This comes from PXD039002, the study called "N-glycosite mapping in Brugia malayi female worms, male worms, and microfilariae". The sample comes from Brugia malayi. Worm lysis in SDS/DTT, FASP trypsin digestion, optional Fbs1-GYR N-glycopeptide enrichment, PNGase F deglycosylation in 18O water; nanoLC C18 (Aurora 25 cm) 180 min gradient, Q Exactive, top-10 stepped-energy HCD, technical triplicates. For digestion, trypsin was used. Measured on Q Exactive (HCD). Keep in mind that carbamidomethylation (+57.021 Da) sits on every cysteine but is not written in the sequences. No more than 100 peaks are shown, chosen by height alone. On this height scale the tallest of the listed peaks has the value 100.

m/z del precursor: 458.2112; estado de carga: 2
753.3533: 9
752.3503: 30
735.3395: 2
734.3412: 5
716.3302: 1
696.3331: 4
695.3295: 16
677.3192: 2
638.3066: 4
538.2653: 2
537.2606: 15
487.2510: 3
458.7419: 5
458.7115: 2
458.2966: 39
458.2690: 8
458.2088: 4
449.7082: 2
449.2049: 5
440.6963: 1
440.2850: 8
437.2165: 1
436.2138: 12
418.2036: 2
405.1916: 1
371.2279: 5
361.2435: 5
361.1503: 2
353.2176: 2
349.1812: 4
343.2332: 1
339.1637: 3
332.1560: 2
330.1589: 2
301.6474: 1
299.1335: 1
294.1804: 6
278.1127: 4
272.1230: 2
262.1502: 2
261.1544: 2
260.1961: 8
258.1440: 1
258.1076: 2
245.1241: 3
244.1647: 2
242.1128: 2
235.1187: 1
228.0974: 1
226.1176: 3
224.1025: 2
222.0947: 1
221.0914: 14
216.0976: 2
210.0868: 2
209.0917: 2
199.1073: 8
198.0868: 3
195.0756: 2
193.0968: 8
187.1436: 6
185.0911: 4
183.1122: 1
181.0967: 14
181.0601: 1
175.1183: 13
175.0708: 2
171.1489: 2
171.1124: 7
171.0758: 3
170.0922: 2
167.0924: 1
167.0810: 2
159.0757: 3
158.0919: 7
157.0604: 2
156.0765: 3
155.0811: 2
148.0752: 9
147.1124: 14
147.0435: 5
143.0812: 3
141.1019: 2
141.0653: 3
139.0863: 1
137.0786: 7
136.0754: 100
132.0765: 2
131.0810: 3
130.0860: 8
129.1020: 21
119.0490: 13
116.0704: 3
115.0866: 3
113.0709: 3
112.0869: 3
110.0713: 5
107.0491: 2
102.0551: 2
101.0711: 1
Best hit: YGGTTSSSR
Conf.: 99%
Formula: C36H58N12O16
Mass error: -1.7 ppm
Intensity explained: 53%
Cleavages seen: 8 of 8
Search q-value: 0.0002
Fragment assignments:
175.1183 → y1
262.1502 → y2
349.1812 → y3
436.2138 → y4
537.2606 → y5
638.3066 → y6
695.3295 → y7
752.3503 → y8
221.0914 → b2
278.1127 → b3
158.0919 → y1-NH3
245.1241 → y2-NH3
332.1560 → y3-NH3
418.2036 → y4-H2O
677.3192 → y7-H2O
339.1637 → y7-H2O^2+
734.3412 → y8-H2O
361.1503 → b4-H2O
193.0968 → a2
449.2049 → p-H2O^2+
458.2088 → p^2+
131.0810 → internal GT-CO
141.0653 → internal GT-H2O
157.0604 → internal SS-H2O
159.0757 → internal GT
175.0708 → internal SS
198.0868 → internal GGT-H2O
216.0976 → internal GGT
112.0869 → immonium R-NH3
136.0754 → immonium Y
137.0786 → immonium Y 13C
222.0947 → b2 13C
437.2165 → y4 13C
449.7082 → p-H2O^2+ 13C
458.7115 → p^2+ 13C
538.2653 → y5 13C
696.3331 → y7 13C
735.3395 → y8-H2O 13C
753.3533 → y8 13C